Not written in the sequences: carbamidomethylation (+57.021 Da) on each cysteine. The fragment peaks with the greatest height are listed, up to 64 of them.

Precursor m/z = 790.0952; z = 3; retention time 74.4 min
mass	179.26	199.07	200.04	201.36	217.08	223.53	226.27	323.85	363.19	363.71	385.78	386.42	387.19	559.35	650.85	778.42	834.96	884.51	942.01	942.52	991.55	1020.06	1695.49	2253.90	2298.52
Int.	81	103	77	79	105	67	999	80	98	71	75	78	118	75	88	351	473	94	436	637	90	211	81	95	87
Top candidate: ESLGVN[+0.9840]VLPASSRPAGSVVIASEK
Probability: 0.90
Mods: deamidation on N6; Mass error: -0.3 ppm; Share of listed intensity explained: 59%
Fragment annotation: 942.52 y10-H2O; 834.96 y17 2+; 942.01 y19 2+; 778.42 y16 2+; 1020.06 y21 2+; 387.19 b4; 217.08 b2; 199.07 b2-H2O; 363.19 y3; 884.51 y18 2+; 991.55 y20 2+; 650.85 y13 2+

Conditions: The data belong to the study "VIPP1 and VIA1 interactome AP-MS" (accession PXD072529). Organisms in this study: Synechocystis sp. PCC 6803 and Chlamydomonas reinhardtii. Sample conditions: extract: co-immunoprecipitation eluate, in-gel trypsin digest. Protease for the digest: trypsin. Peptide fragmentation: HCD.